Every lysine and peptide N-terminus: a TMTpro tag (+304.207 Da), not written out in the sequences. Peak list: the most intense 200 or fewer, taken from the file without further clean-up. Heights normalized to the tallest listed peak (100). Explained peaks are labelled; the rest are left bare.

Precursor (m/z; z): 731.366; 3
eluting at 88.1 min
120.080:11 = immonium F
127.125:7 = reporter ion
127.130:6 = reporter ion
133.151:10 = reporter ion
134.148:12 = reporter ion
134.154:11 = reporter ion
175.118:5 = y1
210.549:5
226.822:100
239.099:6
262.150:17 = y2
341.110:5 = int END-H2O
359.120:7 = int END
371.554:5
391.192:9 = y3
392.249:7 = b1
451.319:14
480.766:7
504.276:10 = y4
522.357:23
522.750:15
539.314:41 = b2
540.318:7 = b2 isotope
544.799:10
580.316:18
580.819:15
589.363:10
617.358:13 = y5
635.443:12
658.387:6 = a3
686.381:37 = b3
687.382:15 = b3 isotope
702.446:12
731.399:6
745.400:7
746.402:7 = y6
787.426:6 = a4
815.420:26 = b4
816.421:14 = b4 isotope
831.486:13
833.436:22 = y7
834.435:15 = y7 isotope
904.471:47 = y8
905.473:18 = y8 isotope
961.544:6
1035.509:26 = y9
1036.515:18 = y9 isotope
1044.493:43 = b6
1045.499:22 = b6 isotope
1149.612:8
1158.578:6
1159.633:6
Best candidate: SFFENDLMASELLESR, probability 99%
From protein: Protease heat shock protein (htpx, Q6MJH9)
Position in protein: 193-208
Protein's organism: Bdellovibrio bacteriovorus
Neutral mass: 2191.076 Da
Likely interfering peptide: NVALEEQAVEAVLAK, charge 3, m/z 731.43; its peaks: y1 451.319, y2 522.357, b3 589.363, y3 635.443, b4 702.446, b5 831.486

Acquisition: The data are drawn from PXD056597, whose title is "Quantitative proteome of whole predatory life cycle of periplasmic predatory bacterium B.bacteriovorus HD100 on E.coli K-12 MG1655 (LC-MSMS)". Sample source (organism): Bdellovibrio bacteriovorus HD100. Experimental condition: strain: HD100 and K-12 MG1655; material: cell pellet; genotype: wild type; medium: Ca/HEPES buffer. The protein sample was treated with trypsin for digestion. Instrument for these spectra: Orbitrap Fusion Lumos.